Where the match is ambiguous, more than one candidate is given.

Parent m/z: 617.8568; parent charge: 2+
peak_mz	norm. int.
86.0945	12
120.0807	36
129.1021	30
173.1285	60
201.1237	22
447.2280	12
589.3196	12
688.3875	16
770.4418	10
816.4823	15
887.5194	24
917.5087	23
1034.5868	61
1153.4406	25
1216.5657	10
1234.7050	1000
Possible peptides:
#1 SLFAKVKVDEV | 99%
Mods: none
Share of listed intensity explained: 92%
Backbone bonds with an ion: 5 of 10
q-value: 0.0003
From protein: Hemoglobin fetal subunit beta (P02081)
Residues whose order the peaks leave open: S1-L2, K7-V11
Assignments: 1234.7050 = precursor; 1034.5868 = y9; 173.1285 = a2; 120.0807 = immonium F; 887.5194 = y8; 201.1237 = b2; 688.3875 = y6; 816.4823 = y7; 86.0945 = immonium L/I; 589.3196 = y5

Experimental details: The origin of the sample is Homo sapiens. The sample: run type: fraction series; strain: SK-N-MC expressing HLA-A*02:01; material: cells; health: Ewing sarcoma; treatment: untreated; extract: HLA class I peptides (bb7.2 immunoprecipitation); fraction: 3. Digestion protocol: none (no protease). The measurements were made on Orbitrap Fusion.